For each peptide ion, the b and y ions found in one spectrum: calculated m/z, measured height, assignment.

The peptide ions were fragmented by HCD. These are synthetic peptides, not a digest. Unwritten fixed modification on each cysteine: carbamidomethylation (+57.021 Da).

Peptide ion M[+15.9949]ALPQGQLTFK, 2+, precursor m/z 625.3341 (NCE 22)
> 147.113 1% "y1"
> 219.080 26% "b2"
> 294.181 2% "y2"
> 332.164 55% "b3"
> 395.229 2% "y3"
> 429.217 1% "b4"
> 459.756 11% "y8²⁺"
> 508.313 1% "y4"
> 516.298 9% "y9²⁺"
> 557.275 1% "b5"
> 614.297 1% "b6"
> 636.372 1% "y5"
> 693.393 3% "y6"
> 742.355 1% "b7"
> 821.452 1% "y7"
> 855.439 1% "b8"
> 918.504 100% "y8"
> 956.487 1% "b9"
> 1031.588 7% "y9"
> 1102.625 1% "y10"
> 1103.555 1% "b10"

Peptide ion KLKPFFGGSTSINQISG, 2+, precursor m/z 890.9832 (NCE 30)
> 163.071 8% "y2"
> 242.186 17% "b2"
> 276.155 5% "y3"
> 370.281 26% "b3"
> 404.214 4% "y4"
> 438.261 2% "b8²⁺"
> 518.257 2% "y5"
> 532.300 6% "b10²⁺"
> 575.816 6% "b11²⁺"
> 632.358 9% "b12²⁺"
> 689.380 39% "b13²⁺"
> 753.409 100% "b14²⁺"
> 761.471 12% "b6"
> 809.951 41% "b15²⁺"
> 818.492 3% "b7"
> 853.467 14% "b16²⁺"
> 875.514 3% "b8"
> 962.546 5% "b9"
> 1020.496 2% "y11"
> 1063.594 5% "b10"
> 1150.625 9% "b11"
> 1263.710 19% "b12"
> 1377.753 12% "b13"
> 1411.685 2% "y14"
> 1505.811 3% "b14"

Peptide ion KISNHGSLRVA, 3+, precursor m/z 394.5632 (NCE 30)
> 273.174 4% "y5²⁺"
> 290.664 7% "b5²⁺"
> 319.174 3% "b6²⁺"
> 345.224 3% "y3"
> 370.214 37% "y7²⁺"
> 419.233 3% "b8²⁺"
> 427.236 13% "y8²⁺"
> 443.261 3% "b4"
> 458.309 9% "y4"
> 470.752 66% "y9²⁺"
> 527.294 100% "y10²⁺"
> 545.341 26% "y5"
> 602.362 75% "y6"
> 739.421 10% "y7"
> 853.464 2% "y8"